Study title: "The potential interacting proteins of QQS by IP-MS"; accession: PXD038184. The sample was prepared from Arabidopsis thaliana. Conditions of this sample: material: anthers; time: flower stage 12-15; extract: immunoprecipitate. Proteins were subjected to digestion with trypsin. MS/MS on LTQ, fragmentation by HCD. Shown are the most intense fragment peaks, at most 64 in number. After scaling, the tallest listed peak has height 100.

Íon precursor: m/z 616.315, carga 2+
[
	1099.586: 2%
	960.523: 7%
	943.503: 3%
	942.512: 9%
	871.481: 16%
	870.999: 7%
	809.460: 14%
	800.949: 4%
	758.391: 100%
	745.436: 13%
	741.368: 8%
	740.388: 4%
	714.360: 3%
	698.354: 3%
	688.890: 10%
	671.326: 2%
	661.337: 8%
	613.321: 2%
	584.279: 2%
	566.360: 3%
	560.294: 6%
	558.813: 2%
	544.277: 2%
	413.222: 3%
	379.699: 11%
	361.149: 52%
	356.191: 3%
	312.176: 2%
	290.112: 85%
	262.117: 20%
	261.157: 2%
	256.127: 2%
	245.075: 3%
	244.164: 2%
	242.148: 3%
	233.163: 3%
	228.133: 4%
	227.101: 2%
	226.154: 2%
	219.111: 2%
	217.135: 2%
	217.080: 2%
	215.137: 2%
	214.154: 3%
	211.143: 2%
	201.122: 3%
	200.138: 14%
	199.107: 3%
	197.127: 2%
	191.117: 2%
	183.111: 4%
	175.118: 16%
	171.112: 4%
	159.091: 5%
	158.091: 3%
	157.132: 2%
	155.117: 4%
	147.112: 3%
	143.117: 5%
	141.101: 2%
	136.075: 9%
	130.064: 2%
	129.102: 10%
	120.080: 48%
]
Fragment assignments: {"175.12": "y1 +R", "312.18": "y2 +H", "413.22": "y3 +T", "560.29": "y4 +F", "661.34": "y5 +T", "758.39": "y6 +P", "379.70": "y6(2+)", "871.48": "y7 +L", "942.51": "y8 +A", "290.11": "b3 +(fo)-GGF", "361.15": "b4 +A", "158.09": "y1-NH3", "741.37": "y6-NH3", "262.12": "a3", "171.11": "internal-PT-CO", "191.12": "internal-FA-CO", "199.11": "internal-PT", "211.14": "internal-LP", "219.11": "internal-FA", "584.28": "internal-PTFTH", "120.08": "immonium F"}
Assignment: (fo)-GGFALPTFTHR (prob. 0.90)
Calculated mass: 1230.6146 Da
Share of listed intensity explained: 69%
Bond coverage: 8 of 10
Stretches of unproven order: G1-F3